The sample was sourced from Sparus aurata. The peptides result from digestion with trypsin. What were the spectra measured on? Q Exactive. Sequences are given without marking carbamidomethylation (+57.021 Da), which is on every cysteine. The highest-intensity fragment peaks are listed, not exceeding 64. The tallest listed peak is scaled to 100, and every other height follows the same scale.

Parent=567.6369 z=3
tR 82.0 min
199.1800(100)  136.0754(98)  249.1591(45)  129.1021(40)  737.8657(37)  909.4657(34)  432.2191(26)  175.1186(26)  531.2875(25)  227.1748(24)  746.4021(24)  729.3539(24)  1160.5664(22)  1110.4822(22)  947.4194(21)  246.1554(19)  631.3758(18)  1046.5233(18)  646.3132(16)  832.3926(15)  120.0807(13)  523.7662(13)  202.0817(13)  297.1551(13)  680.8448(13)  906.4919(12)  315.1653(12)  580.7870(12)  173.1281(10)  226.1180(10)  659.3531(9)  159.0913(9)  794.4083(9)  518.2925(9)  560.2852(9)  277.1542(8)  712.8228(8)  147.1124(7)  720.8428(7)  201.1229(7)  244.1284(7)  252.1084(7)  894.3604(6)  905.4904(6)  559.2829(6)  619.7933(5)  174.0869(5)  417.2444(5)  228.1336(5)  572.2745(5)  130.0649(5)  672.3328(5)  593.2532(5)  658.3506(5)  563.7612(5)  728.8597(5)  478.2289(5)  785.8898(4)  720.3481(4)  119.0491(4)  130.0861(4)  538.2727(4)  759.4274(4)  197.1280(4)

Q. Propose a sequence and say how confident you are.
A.
* LINSINHYDLTIER (almost certain, 99%)

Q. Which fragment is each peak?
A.
ion	m/z
immonium Y	136.0754
internal SI-CO	173.1281
internal NS-CO	174.0869
y1	175.1186
a2	199.1800
internal SI	201.1229
internal NS	202.0817
b2	227.1748
internal IN	228.1336
internal NH	252.1084
internal INS-H2O	297.1551
internal INS	315.1653
y3	417.2444
y4	518.2925
y8++	523.7662
y9-NH3++	572.2745
y9++	580.7870
y5	631.3758
y11-NH3++	672.3328
y11++	680.8448
y12-H2O++	728.8597
y12-NH3++	729.3539
y12++	737.8657
y6	746.4021
y13-NH3++	785.8898
y13++	794.4083
y7	909.4657
y8	1046.5233
y9	1160.5664
Further peaks fit a co-eluting peptide: YLADKYDWDVGEAR, 3+, precursor 567.60. Ions: y2 246.1554, b2 277.1542, y4 432.2191, y5 531.2875, y6 646.3132, y7 832.3926, y8 947.4194, y9 1110.4822